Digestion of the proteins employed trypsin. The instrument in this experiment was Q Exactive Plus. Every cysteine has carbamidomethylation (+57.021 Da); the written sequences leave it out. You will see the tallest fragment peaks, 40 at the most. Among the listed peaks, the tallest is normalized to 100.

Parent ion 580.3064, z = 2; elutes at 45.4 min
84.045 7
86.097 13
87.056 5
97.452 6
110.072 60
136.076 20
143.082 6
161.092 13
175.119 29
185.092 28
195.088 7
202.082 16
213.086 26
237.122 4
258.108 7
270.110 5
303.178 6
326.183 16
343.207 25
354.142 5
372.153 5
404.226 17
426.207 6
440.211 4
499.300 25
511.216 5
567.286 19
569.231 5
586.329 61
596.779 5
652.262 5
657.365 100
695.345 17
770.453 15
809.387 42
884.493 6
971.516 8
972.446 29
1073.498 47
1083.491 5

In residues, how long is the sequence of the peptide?
12 amino acid residues.

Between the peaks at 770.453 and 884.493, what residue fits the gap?
Spacing 114.040 -> asparagine (N), residue mass 114.043.

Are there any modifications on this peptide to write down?
No, nothing to report.

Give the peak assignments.
* 175.119 = y1 +R
* 343.207 = y3 +PA
* 499.300 = y5 +GV
* 586.329 = y6 +S
* 657.365 = y7 +A
* 770.453 = y8 +L
* 884.493 = y9 +N
* 971.516 = y10 +S
* 326.183 = y3-NH3
* 258.108 = b3-H2O
* 372.153 = b4-H2O
* 161.092 = a2
* 202.082 = internal-SN
* 86.097 = L/I immonium
* 87.056 = N immonium

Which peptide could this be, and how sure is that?
#1 STSNLASGVPAR [99%]

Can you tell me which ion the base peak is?
The peak at m/z 657.365 belongs to y7, i.e. the last 7 residues (ASGVPAR), charge 1+.